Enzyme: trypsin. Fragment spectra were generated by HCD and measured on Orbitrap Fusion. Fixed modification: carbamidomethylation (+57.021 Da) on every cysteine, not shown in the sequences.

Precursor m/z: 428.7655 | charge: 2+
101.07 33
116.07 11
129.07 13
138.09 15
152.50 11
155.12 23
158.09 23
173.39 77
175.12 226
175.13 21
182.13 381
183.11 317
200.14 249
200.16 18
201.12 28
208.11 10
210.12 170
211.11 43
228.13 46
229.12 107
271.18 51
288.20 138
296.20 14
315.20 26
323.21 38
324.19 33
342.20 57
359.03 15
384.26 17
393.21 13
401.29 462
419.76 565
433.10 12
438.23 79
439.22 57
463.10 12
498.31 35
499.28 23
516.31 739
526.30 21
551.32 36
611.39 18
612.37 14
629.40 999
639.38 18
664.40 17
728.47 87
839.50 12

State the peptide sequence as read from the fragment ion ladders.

The precursor, m/z 428.7655 with charge state 2+, has neutral mass 855.516 Da.

Starting from water plus a proton (19.018), the y series reads from the C-terminus:
y1 175.12: +156.10 = R
y2 288.20: +113.08 = L/I
y3 401.29: +113.09 = L/I
y4 516.31: +115.02 = D
y5 629.40: +113.09 = L/I
y6 728.47: +99.07 = V
Gap between the last y ion and the whole peptide (MH+): 128.05 = Q

Result: QVLDLIR, 855.518 Da (calculated). The masses do not tell L from I, so that choice is not read from the ladders.

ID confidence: very high
Explained peaks: a1 (101.07); y1-NH3 (158.09); y1 (175.12); a2 (200.14); internal-LD-CO (201.12); b2-H2O (210.12); b2-NH3 (211.11); b2 (228.13); internal-LD (229.12); y2-NH3 (271.18); y2 (288.20); y5^2 (315.20); b3-H2O (323.21); b3-NH3 (324.19); internal-LDL (342.20); y3-NH3 (384.26); y3 (401.29); parent-H2O^2 (419.76); b4-H2O (438.23); y4-H2O (498.31); y4-NH3 (499.28); y4 (516.31); b5-H2O (551.32); y5-H2O (611.39); y5-NH3 (612.37); y5 (629.40); b6-H2O (664.40); y6 (728.47)